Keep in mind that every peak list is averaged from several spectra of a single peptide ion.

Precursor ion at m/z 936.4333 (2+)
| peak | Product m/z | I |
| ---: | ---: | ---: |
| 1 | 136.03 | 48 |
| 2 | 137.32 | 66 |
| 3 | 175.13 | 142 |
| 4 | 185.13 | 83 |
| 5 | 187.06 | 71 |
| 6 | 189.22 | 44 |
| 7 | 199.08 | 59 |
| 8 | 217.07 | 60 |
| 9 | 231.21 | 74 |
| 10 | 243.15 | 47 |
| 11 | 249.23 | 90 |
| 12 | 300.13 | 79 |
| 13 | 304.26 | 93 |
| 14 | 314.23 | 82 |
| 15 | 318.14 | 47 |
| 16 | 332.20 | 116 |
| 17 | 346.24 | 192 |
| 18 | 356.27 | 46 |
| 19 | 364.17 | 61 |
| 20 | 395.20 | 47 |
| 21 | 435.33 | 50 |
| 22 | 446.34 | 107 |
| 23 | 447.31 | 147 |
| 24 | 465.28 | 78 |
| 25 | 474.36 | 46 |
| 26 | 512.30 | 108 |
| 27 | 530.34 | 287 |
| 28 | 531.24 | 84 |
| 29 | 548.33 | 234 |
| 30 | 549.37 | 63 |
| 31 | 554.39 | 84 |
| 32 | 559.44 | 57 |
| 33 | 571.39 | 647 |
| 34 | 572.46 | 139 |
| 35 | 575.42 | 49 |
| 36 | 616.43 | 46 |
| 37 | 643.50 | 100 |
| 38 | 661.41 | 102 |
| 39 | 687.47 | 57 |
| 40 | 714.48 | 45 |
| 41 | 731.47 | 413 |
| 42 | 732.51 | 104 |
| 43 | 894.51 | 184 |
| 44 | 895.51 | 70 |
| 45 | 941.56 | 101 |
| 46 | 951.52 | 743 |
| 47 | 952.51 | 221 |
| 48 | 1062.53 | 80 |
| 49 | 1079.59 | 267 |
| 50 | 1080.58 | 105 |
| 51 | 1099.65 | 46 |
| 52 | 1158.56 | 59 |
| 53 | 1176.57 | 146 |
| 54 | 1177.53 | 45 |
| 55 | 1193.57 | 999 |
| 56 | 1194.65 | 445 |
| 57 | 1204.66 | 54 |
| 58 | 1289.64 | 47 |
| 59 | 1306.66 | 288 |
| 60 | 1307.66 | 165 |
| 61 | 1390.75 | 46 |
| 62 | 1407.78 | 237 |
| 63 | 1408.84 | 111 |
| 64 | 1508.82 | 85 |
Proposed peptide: DTFTTINQGYC(cam)PGLER (99%)
Monoisotopic mass: 1870.8520 Da; Share of listed intensity explained: 78%; Residues whose order the peaks leave open: D1-T2, G13-L14
Annotation: 175.13 -> y1, 304.26 -> y2, 474.36 -> y4, 571.39 -> y5, 731.47 -> y6, 894.51 -> y7, 951.52 -> y8, 1079.59 -> y9, 1193.57 -> y10, 1306.66 -> y11, 1407.78 -> y12, 1508.82 -> y13, 217.07 -> b2, 364.17 -> b3, 465.28 -> b4, 554.39 -> y5-NH3, 714.48 -> y6-NH3, 1062.53 -> y9-NH3, 1176.57 -> y10-NH3, 1289.64 -> y11-NH3, 1390.75 -> y12-NH3, 199.08 -> b2-H2O, 346.24 -> b3-H2O, 447.31 -> b4-H2O, 548.33 -> b5-H2O, 661.41 -> b6-H2O, 189.22 -> a2, 136.03 -> imm. Y, 549.37 -> b5-H2O isotope, 572.46 -> y5 isotope, 732.51 -> y6 isotope, 895.51 -> y7 isotope, 952.51 -> y8 isotope, 1080.58 -> y9 isotope, 1177.53 -> y10-NH3 isotope, 1194.65 -> y10 isotope, 1307.66 -> y11 isotope, 1408.84 -> y12 isotope

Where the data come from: Species: Zea mays. Precursor fragmentation: HCD. Low-resolution MS/MS; allow 0.5 m/z on fragment masses.